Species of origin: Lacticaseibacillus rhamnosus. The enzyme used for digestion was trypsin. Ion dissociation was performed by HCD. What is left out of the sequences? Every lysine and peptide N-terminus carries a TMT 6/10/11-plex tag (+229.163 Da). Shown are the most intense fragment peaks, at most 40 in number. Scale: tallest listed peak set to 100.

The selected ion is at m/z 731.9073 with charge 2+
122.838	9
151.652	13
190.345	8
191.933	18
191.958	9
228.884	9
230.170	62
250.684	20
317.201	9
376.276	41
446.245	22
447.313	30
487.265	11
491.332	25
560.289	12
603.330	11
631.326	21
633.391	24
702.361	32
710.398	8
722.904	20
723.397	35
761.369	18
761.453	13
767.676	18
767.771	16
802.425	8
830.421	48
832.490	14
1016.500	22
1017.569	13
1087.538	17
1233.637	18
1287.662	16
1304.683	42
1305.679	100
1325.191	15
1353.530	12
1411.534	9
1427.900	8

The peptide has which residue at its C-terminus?
Lysine (K).

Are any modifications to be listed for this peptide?
Nope.

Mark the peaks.
y1 = 376.276, y2 = 447.313, y3 = 633.391, y4 = 761.453, y5 = 832.490, y7 = 1017.569, b1 = 317.201, b2 = 446.245, b3 = 560.289, b4 = 631.326, b5 = 702.361, b6 = 830.421, b7 = 1016.500, b8 = 1087.538, a4 = 603.330, a6 = 802.425, precursor-H2O 2+ = 722.904, precursor-NH3 2+ = 723.397, tag ion = 230.170

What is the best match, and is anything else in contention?
SENAAQWAK
Probability: 99%
Other candidates: -